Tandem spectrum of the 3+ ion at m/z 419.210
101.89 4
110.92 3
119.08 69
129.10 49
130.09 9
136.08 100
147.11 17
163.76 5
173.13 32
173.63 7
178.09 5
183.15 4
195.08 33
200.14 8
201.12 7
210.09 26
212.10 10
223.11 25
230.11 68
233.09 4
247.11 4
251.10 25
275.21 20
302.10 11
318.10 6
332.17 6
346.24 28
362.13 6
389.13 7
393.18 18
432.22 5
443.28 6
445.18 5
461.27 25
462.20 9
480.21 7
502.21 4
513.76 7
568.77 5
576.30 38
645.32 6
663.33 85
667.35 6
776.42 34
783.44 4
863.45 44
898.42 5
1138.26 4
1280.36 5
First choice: TQYSLSDDAKK (confidence 0.99)
Mods: none | Molecular formula: C53H86N14O21 | Matched intensity: 78% | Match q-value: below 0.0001 | Protein match: Formate--tetrahydrofolate ligase (fhs, A0A3S6QUU8) | Species: Liquorilactobacillus hordei | Stretches of unproven order: T1-Q2
Peak annotations: y1-H2O 129.10, y1-NH3 130.09, imm(Y) 136.08, y1 147.11, int SL-CO 173.13, y3 2+ 173.63, int AK 200.14, int SL 201.12, b2-H2O 212.10, int YS-CO 223.11, b2 230.11, int YS-H2O 233.09, int YS 251.10, y2 275.21, int DDA 302.10, int SDD 318.10, y6 2+ 332.17, y3 346.24, int SDDA 389.13, b3 393.18, y8 2+ 432.22, y4 461.27, b4-H2O 462.20, b4 480.21, y9 2+ 513.76, y10-H2O 2+ 568.77, y5 576.30, y6-H2O 645.32, y6 663.33, y7 776.42, y8 863.45

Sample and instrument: Protein digestion was performed with trypsin. Tandem mass spectra were obtained on Q Exactive HF by means of HCD fragmentation.